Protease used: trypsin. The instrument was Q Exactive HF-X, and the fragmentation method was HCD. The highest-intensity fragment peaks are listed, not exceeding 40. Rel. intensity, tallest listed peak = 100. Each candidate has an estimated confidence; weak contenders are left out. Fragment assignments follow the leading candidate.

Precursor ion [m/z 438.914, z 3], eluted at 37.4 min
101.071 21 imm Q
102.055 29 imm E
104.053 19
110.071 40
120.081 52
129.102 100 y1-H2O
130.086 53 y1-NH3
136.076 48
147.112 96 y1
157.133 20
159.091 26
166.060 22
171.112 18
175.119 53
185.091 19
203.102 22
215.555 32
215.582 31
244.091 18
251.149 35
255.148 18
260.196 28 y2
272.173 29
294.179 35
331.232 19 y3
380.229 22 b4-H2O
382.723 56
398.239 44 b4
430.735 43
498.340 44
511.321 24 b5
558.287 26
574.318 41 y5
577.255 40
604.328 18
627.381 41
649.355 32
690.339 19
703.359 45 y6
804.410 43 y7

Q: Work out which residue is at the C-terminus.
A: K, that is, lysine.

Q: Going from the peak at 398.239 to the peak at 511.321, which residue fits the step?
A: The gap amounts to 113.082; the matching residue is leucine or isoleucine (L/I) at residue mass 113.084.

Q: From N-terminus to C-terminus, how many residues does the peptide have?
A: It contains 12 residues.

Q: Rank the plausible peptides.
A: {"KAPTITEDQAIK": 0.99}

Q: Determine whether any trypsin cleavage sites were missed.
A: 1 skipped, after K1.

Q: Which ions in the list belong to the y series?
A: y1, y2, y3, y5, y6 and y7.

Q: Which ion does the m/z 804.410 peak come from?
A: At m/z 804.410 the ion is y7, which denotes the last 7 residues (TEDQAIK), charge 1+.

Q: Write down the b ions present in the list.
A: b4 and b5.